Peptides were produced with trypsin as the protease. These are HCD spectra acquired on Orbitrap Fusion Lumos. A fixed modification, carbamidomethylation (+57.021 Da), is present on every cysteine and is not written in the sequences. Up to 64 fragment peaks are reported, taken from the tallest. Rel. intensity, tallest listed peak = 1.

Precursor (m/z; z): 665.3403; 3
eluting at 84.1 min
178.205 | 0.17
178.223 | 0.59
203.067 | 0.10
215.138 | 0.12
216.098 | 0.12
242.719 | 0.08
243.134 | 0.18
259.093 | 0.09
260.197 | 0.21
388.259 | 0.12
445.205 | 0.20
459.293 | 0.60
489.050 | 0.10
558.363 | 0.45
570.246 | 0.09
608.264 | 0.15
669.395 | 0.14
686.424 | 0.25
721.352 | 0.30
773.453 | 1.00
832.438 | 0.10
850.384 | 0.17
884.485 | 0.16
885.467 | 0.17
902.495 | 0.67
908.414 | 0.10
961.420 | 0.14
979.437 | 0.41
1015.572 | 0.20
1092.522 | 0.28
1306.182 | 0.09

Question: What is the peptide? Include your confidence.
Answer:
  SDK[GG]YIEELESQVAQLK, very strong, 99%

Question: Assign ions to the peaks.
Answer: 260.197: y2, 388.259: y3, 459.293: y4, 558.363: y5, 686.424: y6, 773.453: y7, 902.495: y8, 1015.572: y9, 203.067: b2, 445.205: b3, 608.264: b4, 721.352: b5, 979.437: b7, 1092.522: b8, 669.395: y6-NH3, 884.485: y8-H2O, 885.467: y8-NH3, 961.420: b7-H2O, 215.138: int IE-CO, 216.098: int SQ, 243.134: int IE, 259.093: int EE

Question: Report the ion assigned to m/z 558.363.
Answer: For m/z 558.363, the assignment is y5: the last 5 residues (VAQLK), charge 1+.

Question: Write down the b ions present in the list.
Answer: b2, b3, b4, b5, b7 and b8.